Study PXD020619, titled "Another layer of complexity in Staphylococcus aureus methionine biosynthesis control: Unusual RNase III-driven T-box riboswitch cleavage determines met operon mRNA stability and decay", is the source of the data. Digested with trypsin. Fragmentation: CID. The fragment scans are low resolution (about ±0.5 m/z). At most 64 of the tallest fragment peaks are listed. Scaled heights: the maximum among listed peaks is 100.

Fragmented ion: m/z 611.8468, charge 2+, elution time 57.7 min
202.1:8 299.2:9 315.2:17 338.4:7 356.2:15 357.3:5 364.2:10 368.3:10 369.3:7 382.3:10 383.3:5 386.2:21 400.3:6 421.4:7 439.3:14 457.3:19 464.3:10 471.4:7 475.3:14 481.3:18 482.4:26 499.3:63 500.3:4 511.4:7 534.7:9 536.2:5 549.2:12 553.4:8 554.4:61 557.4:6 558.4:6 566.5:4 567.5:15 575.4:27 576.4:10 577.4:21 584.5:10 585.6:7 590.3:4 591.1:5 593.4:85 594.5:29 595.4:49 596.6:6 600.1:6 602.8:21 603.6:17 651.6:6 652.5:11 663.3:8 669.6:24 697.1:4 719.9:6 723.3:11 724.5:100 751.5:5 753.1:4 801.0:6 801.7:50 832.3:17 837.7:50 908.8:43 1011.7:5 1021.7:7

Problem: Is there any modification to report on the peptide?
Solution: Yes. Mods: a heavy SILAC label on K13.

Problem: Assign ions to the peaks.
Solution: 724.5 -> y8, 499.3 -> b5, 554.4 -> y6, 837.7 -> y9, 595.4 -> b6-NH3, 908.8 -> y10, 482.4 -> b5-NH3, 669.6 -> b7, 602.8 -> precursor-H2O++, 386.2 -> b4, 457.3 -> y5, 481.3 -> b5-H2O, 315.2 -> b3, 356.2 -> y4, 439.3 -> y5-H2O, 652.5 -> b7-NH3, 584.5 -> a6, 368.3 -> b4-H2O, 299.2 -> y3, 202.1 -> b2, 1021.7 -> y11, 338.4 -> y4-H2O, 471.4 -> a5, 511.4 -> y11++, 596.6 -> b6-NH3 isotope, 651.6 -> b7-H2O, 357.3 -> y4 isotope, 1011.7 -> b11, 500.3 -> b5 isotope

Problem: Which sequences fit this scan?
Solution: SNIALIGPTGSGK(+8.01) (99%)